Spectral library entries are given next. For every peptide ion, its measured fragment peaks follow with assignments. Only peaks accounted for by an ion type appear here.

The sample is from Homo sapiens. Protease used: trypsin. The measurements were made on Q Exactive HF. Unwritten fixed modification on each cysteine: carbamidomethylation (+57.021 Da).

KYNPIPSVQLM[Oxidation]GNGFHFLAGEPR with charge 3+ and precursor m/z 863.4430
183.149	13	internal PI-28
211.145	7	internal PI
255.146	6	y2-17
272.172	100	y2
274.155	8	b2-18
278.114	9	internal YN
292.167	7	b2
325.187	22	internal NPI
388.197	16	b3-18
389.182	26	b3-17
406.208	29	b3
412.219	15	internal PSVQ
458.236	22	y4
525.304	8	internal PSVQL
529.274	27	y5
588.353	19	a5
599.320	16	b5-17
616.346	54	b5
642.357	28	y6
789.426	40	y7
842.114	7	p-64^3+
845.419	11	y15^2+
899.497	9	b8
926.486	35	y8
954.991	40	y18-64^2+
977.991	7	y18-18^2+
978.483	10	y18-17^2+
986.989	84	y18^2+
1027.563	8	b9
1060.053	10	y20-64^2+
1073.549	7	y9
1083.545	5	y20-17^2+
1092.057	19	y20^2+
1130.576	17	y10
1149.080	6	y21^2+
1159.086	8	b21^2+
1244.624	7	y11
1301.642	29	y12
1384.678	13	y13-64
1448.681	12	y13
1497.764	7	b14-18
1498.747	6	b14-17
1561.764	7	y14
1972.971	8	y18
Confidence: 0.99

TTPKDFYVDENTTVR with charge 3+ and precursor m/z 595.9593
136.076	86	imm. Y
175.105	38	a2
175.119	20	y1
203.102	35	b2
217.081	7	internal DE-28
226.155	23	internal PK
245.076	12	internal DE
274.187	6	y2
341.182	8	internal PKD
375.233	18	y3
476.283	23	y4
488.246	6	internal PKDF
573.302	15	y5-17
590.324	50	y5
651.311	41	internal PKDFY
690.346	7	b6
701.352	13	y6-18
702.340	14	y6-17
719.369	37	y6
750.382	23	internal PKDFYV
792.381	21	y13^2+
816.377	14	y7-18
817.375	19	y7-17
834.395	100	y7
853.417	29	b7
933.459	30	y8
1078.531	24	y9-18
1358.640	23	y11
Confidence: 0.99

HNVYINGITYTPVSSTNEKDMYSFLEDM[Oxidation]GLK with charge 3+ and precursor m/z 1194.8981
252.109	100	b2
317.217	11	y3
333.166	44	b3-18
351.177	66	b3
377.181	12	internal NVY
400.256	16	y4-64
464.254	36	y4
486.247	10	a4
514.240	48	b4
579.284	23	y5
599.332	14	a5
627.325	54	b5
708.322	16	y6
741.367	27	b6
798.387	20	b7
821.409	12	y7
883.476	12	a8
911.473	50	b8
968.478	17	y8
991.512	12	y9-64
994.512	14	b9-18
1012.520	26	b9
1055.507	30	y9
1154.039	37	y20^2+
1157.575	11	b10-18
1158.579	11	b10-18 iso1
1173.557	35	p-64^3+
1189.221	30	p-17^3+
1204.559	14	y21^2+
1218.570	20	y10
1258.616	25	b11-18
1276.633	50	b11
1304.606	11	y23-64^2+
1336.615	23	y23^2+
1349.615	21	y11
1400.645	18	y12-64
1464.639	27	y12
1472.759	16	b13
1478.675	25	y26^2+
1535.220	15	y27^2+
1592.733	12	y13
1616.743	20	y28^2+
2307.047	24	y20
Confidence: 0.99

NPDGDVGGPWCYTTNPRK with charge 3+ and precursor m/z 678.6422
147.113	18	y1
159.092	18	imm. W
184.109	17	a2
185.092	22	internal PD-28
195.076	35	b2-17
212.103	38	b2
213.087	17	internal PD
310.103	16	b3-17
311.174	11	internal VGGP
385.138	20	internal PDGD
400.267	47	y3
514.307	23	y4
598.248	12	b6
615.358	49	y5
640.633	11	y17^3+
661.822	36	y10^2+
699.381	11	y6-17
712.292	32	b8
716.405	82	y6
718.844	76	y12^2+
768.375	34	y13^2+
854.398	30	y15^2+
879.471	100	y7
911.912	20	y16^2+
1039.499	77	y8
1225.592	15	y9
Confidence: 0.99